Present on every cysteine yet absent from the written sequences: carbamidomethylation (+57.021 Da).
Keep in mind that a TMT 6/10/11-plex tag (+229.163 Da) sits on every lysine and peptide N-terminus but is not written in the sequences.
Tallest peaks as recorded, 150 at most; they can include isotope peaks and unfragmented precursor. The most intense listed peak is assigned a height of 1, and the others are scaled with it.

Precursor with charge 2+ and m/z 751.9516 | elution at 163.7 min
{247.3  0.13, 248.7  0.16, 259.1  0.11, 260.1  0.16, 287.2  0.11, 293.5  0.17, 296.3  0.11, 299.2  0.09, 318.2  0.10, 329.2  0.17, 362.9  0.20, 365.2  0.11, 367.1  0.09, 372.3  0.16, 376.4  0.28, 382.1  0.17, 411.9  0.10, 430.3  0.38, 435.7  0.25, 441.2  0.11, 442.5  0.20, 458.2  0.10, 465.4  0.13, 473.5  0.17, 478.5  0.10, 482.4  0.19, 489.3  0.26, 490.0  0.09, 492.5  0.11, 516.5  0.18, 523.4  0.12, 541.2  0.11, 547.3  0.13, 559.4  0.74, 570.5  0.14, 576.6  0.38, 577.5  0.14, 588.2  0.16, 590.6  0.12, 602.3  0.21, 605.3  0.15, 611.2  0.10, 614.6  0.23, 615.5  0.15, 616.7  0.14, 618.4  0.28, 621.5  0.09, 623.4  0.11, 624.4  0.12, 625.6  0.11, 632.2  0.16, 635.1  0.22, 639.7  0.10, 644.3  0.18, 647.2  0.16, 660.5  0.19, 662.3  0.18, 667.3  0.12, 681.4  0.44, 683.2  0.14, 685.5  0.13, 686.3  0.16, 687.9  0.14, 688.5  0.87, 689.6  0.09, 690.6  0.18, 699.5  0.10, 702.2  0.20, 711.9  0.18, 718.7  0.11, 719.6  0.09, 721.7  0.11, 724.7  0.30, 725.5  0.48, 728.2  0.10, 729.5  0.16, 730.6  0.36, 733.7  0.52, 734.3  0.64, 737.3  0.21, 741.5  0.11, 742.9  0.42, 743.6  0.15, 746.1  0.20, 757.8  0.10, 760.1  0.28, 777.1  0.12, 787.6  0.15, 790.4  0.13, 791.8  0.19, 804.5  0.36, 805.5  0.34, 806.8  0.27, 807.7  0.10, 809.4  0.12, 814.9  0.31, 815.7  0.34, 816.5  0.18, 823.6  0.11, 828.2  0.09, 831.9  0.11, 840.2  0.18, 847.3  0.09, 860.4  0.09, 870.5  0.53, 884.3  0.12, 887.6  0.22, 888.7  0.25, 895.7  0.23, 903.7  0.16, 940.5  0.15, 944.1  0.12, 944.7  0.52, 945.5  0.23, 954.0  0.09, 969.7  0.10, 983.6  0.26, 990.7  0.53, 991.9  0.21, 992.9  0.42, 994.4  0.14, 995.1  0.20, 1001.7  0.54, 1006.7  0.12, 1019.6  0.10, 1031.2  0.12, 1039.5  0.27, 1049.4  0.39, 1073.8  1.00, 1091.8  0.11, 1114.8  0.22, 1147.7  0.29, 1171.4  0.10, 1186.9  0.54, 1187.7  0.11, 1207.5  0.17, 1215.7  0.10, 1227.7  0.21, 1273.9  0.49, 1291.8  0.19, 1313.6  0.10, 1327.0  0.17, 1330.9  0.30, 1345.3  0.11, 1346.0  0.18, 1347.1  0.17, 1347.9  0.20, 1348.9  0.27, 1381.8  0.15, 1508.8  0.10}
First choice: SLEELSLLLTR (prob. 0.99)
Monoisotopic mass: 1501.8918 Da; Mass error: -2.1 ppm; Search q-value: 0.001; From protein: Pleckstrin homology domain-containing family A member 7 (Plekha7, A0A1L1SQ79); Organism: Mus musculus; Precursor neutral mass: 1501.889 Da
Annotated peaks: 372.3 y3-17; 430.3 b2; 559.4 b3; 660.5 a4; 685.5 y6-17; 688.5 b4; 689.6 b4+i; 742.9 parent-18^2; 815.7 y7; 816.5 y7+i; 888.7 b6; 944.7 y8; 1001.7 b7; 1073.8 y9; 1114.8 b8; 1186.9 y10

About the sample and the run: Sampled organism(s): Mus musculus. Sample conditions: strain: Diversity Outbred; material: heart; mixed in run: 10 mice of ages 6, 12 and 18 months, both sexes. Proteins were digested with trypsin. Fragment spectra were generated by CID and measured on Orbitrap Fusion. Fragment m/z values are accurate only to about 0.5.